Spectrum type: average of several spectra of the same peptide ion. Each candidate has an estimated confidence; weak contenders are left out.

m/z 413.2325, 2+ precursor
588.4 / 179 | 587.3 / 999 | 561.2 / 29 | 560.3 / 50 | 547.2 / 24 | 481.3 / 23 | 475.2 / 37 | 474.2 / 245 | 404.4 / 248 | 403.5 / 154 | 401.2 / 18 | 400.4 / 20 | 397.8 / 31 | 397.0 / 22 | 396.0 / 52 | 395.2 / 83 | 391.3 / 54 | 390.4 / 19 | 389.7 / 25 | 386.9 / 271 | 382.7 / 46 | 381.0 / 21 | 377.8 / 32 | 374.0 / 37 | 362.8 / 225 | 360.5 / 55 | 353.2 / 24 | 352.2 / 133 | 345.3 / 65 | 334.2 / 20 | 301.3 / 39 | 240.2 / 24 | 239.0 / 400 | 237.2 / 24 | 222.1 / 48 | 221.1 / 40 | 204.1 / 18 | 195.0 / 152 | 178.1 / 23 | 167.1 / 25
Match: THLEVAR (0.95)
Modifications: none | Molecular formula: C35H60N12O11 | Calculated mass: 824.4505 Da | Matched intensity: 65% | Cleavages seen: 4 of 6 | Order taken from the database: V5-R7
Ions assigned: y3 (345.3) | y4 (474.2) | y5 (587.3) | y6²⁺ (362.8) | b2 (239.0) | b3 (352.2) | b4 (481.3) | b2-H2O (221.1) | b3-H2O (334.2) | p-H2O²⁺ (404.4) | b3 iso1 (353.2) | y4 iso1 (475.2) | y5 iso1 (588.4)

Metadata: The sample was prepared from Schizosaccharomyces pombe. Acquired with CID fragmentation. Expect fragment mass errors of up to 0.5 m/z.